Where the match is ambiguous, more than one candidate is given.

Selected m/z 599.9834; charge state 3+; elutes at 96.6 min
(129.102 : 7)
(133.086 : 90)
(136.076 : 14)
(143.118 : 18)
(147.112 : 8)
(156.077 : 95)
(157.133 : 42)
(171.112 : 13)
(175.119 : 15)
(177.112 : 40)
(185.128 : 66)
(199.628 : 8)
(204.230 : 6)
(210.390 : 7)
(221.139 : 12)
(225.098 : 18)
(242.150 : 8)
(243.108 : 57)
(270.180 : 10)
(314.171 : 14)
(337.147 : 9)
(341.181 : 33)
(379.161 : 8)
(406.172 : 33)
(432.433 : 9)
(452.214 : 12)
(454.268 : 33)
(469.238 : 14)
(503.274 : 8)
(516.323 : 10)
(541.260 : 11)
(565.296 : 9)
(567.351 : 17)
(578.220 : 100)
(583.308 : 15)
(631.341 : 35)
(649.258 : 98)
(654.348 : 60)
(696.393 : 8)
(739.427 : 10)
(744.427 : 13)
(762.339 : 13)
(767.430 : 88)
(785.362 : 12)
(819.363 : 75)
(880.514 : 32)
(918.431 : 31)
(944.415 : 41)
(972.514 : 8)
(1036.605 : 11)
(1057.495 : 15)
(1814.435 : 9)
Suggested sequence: LAEPTAALIVGLAGDYSH - 0.99
Modified residues: none
Monoisotopic mass: 1796.9309 Da
Precursor mass error: -1.4 ppm
Matched intensity: 70%
Bonds covered: 13 of 17
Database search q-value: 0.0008
From protein: Electron transfer flavoprotein subunit alpha (etfA, P38974)
Protein positions: 69-86
Species: Paracoccus denitrificans
Observed mass: 1796.928 Da
Cleavage: one end was not made by the enzyme
Order taken from the database: L1-A2, P4-A6, G14-D15
Marked peaks:
(129.102 : 7) <unknown>
(133.086 : 90) <unknown>
(136.076 : 14) <immonium Y>
(143.118 : 18) <int. GL-CO>
(147.112 : 8) <unknown>
(156.077 : 95) <y1>
(157.133 : 42) <a2>
(171.112 : 13) <int. GL>
(175.119 : 15) <unknown>
(177.112 : 40) <unknown>
(185.128 : 66) <b2>
(199.628 : 8) <unknown>
(204.230 : 6) <unknown>
(210.390 : 7) <unknown>
(221.139 : 12) <unknown>
(225.098 : 18) <y2-H2O>
(242.150 : 8) <int. GLA>
(243.108 : 57) <y2>
(270.180 : 10) <int. IVG>
(314.171 : 14) <b3>
(337.147 : 9) <unknown>
(341.181 : 33) <int. PTAA>
(379.161 : 8) <unknown>
(406.172 : 33) <y3>
(432.433 : 9) <unknown>
(452.214 : 12) <unknown>
(454.268 : 33) <int. PTAAL>
(469.238 : 14) <unknown>
(503.274 : 8) <unknown>
(516.323 : 10) <unknown>
(541.260 : 11) <unknown>
(565.296 : 9) <b6-H2O>
(567.351 : 17) <int. PTAALI>
(578.220 : 100) <y5>
(583.308 : 15) <b6>
(631.341 : 35) <unknown>
(649.258 : 98) <y6>
(654.348 : 60) <b7>
(696.393 : 8) <unknown>
(739.427 : 10) <unknown>
(744.427 : 13) <unknown>
(762.339 : 13) <y7>
(767.430 : 88) <b8>
(785.362 : 12) <unknown>
(819.363 : 75) <y8>
(880.514 : 32) <b9>
(918.431 : 31) <y9>
(944.415 : 41) <unknown>
(972.514 : 8) <unknown>
(1036.605 : 11) <b11>
(1057.495 : 15) <unknown>
(1814.435 : 9) <unknown>

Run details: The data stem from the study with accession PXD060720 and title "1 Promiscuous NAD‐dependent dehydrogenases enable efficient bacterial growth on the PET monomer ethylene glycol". The sample was obtained from Paracoccus denitrificans SD1. Recorded for this sample: material: cells. Digestion: trypsin. Instrument used: Orbitrap Exploris 480. Fragmentation used: HCD.